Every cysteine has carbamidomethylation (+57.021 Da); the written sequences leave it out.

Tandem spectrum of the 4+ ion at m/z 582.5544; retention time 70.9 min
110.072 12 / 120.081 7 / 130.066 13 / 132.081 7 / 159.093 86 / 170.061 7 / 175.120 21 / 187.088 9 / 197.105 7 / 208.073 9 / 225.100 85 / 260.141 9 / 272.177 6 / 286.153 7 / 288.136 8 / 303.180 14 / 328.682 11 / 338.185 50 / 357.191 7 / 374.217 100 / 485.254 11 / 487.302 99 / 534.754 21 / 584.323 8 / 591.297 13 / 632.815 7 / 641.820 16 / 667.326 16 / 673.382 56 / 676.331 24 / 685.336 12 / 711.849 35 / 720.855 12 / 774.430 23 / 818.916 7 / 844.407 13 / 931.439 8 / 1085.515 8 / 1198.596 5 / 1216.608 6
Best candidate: SHIFVEMSHITSALTWLAQR
P(correct): 99%
Chemical formula: C105H163N29O29S
Calculated monoisotopic mass: 2326.1892 Da
Error: -0.3 ppm
Explained intensity: 90%
Source protein: Pregnancy zone protein-like isoform X1 (LOC113922136, A0A6J2D000)
Neutral mass: 2326.188 Da
Assignments: imm(H) (110.072) | imm(F) (120.081) | imm(W) (159.093) | y1 (175.120) | a2 (197.105) | b2 (225.100) | int(TW-28) (260.141) | y2-17 (286.153) | int(TW) (288.136) | y2 (303.180) | y5-17^2 (328.682) | b3 (338.185) | b6^2 (357.191) | y3 (374.217) | b4 (485.254) | y4 (487.302) | b9^2 (534.754) | b5 (584.323) | b10^2 (591.297) | b11-18^2 (632.815) | b11^2 (641.820) | y5 (673.382) | b12-18^2 (676.331) | b12^2 (685.336) | b13-18^2 (711.849) | b13^2 (720.855) | y6 (774.430) | b15-18^2 (818.916) | b7 (844.407) | b8 (931.439)

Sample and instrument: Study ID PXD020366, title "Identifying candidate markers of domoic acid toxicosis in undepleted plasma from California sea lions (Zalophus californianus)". organism=Zalophus californianus. Experimental condition: material: plasma, undepleted. Proteolysis: trypsin. The instrument in this experiment was Orbitrap Fusion Lumos.